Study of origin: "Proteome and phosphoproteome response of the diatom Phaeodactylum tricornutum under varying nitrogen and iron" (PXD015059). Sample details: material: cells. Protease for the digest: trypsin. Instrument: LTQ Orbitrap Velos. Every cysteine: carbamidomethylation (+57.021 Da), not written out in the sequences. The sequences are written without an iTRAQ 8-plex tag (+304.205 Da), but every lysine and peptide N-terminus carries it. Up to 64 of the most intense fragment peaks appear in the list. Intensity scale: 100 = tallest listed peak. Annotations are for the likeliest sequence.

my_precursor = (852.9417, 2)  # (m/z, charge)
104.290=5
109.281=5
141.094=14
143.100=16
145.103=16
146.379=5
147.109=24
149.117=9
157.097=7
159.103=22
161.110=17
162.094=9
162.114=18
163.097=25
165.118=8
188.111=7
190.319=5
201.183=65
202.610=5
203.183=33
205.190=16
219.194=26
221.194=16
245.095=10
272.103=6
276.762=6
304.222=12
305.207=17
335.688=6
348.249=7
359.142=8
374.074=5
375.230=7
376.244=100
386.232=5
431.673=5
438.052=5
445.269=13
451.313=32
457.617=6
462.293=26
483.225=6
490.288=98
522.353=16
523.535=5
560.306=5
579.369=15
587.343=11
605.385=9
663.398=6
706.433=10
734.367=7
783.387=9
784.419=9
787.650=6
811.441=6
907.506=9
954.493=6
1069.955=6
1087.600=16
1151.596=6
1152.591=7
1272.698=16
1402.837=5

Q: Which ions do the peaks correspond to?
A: y1 at 451.313; y2 at 522.353; b1 at 376.244; b2 at 490.288; b3 at 587.343; b4 at 734.367; y3-CH4SO at 605.385; y4-CH4SO at 706.433; y7-CH4SO at 907.506; y7-NH3 at 954.493; y9-CH4SO at 1151.596; b6-CH4SO at 784.419; a1 at 348.249; a2 at 462.293; cleaved tag at 305.207; y9-CH4SO isotope at 1152.591

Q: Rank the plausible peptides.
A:
#1 ANPM[+15.9949]GGSTM[+15.9949]AK (0.99)

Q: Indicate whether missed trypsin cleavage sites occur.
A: Missed sites: 0.

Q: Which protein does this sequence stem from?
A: 40S ribosomal protein S23 (PTTT1_LOCUS29225, A0A8J9S7H6), residues 38 to 48.

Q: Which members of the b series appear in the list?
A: b1, b2, b3 and b4.